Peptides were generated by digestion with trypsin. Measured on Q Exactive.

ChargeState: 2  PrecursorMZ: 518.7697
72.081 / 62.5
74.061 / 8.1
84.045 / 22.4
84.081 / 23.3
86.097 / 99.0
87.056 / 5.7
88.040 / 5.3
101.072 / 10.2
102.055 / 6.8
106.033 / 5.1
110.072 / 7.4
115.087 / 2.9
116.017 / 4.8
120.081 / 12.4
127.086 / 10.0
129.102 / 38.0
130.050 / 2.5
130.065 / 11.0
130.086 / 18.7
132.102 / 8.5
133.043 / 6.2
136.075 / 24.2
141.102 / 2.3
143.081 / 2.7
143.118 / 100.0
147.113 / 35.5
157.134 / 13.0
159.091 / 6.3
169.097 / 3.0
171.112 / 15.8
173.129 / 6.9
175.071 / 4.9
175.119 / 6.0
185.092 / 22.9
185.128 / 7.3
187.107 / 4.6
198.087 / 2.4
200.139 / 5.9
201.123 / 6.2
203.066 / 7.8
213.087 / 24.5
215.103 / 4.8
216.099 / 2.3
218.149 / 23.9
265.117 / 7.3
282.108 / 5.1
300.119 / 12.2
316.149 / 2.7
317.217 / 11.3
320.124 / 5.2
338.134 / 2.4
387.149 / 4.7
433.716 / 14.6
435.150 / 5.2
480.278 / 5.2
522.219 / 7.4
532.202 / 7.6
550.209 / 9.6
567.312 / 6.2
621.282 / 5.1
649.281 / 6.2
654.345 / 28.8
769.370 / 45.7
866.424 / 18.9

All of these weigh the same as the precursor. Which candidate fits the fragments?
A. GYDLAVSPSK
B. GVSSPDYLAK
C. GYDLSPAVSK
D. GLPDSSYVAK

Choose D, GLPDSSYVAK. Matched b and y ions stand at 1 for A, 2 for B, 1 for C and 10 for D.

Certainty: 0.99
Explained peaks: y1 147.11, y2 218.15, y3 317.22, y4 480.28, y5 567.31, y6 654.35, y7 769.37, y8 866.42, y8²⁺ 433.72, b2 171.11, y1-H2O 129.10, y1-NH3 130.09, y2-H2O 200.14, y2-NH3 201.12, a2 143.12, int. SS 175.07, int. PD-CO 185.09, int. DS 203.07, int. PD 213.09, int. PDS-H2O 282.11, int. PDS 300.12, int. SSY-H2O 320.12, int. SSY 338.13, int. PDSS 387.15, int. PDSSY 550.21, int. PDSSYV 649.28, imm(V) 72.08, imm(K-NH3) 84.08, imm(L/I) 86.10, imm(D) 88.04, imm(Y) 136.08